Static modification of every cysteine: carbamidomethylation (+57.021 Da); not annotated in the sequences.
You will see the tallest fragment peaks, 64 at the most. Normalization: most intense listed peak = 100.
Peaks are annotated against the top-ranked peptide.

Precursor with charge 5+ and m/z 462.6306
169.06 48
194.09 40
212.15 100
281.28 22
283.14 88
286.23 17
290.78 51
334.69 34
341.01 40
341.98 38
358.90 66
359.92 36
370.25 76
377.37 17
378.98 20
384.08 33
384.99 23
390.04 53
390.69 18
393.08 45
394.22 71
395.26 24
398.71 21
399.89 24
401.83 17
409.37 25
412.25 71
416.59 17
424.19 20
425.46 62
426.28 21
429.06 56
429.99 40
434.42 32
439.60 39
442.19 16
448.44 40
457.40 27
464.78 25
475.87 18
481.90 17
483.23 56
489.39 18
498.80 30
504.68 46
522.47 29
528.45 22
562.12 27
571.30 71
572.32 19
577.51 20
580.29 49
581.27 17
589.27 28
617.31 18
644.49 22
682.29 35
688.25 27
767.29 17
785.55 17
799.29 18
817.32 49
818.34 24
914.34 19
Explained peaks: 169.06 (b2-H2O), 194.09 (y2-H2O), 212.15 (y2), 283.14 (y3), 290.78 (y6²⁺), 390.69 (y8²⁺), 412.25 (y4), 442.19 (b4-H2O), 457.40 (b8²⁺), 481.90 (b13³⁺), 483.23 (y5), 571.30 (y11²⁺ or b5-H2O), 577.51 (b16³⁺), 580.29 (y6), 581.27 (y6 isotope), 589.27 (b5), 644.49 (b12-H2O²⁺), 767.29 (b7-H2O)
Hits: {"EGK(+8)HEPVQPSAHHSAEPAEAGK(+8)": "99%"}
Chemical formula: C85[13C]12H149N27[15N]4O34 | Calculated monoisotopic mass: 2308.1167 Da | Share of listed intensity explained: 34% | Cleavages seen: 9 of 21 | Organism: Homo sapiens

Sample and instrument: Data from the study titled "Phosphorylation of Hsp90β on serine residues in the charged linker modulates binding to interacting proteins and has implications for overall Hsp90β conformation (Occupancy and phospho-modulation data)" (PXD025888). Derived from Homo sapiens. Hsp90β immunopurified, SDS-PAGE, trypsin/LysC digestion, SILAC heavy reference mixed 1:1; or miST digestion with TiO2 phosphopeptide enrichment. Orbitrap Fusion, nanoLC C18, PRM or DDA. Instrument used: Orbitrap Fusion. Expect fragment mass errors of up to 0.5 m/z.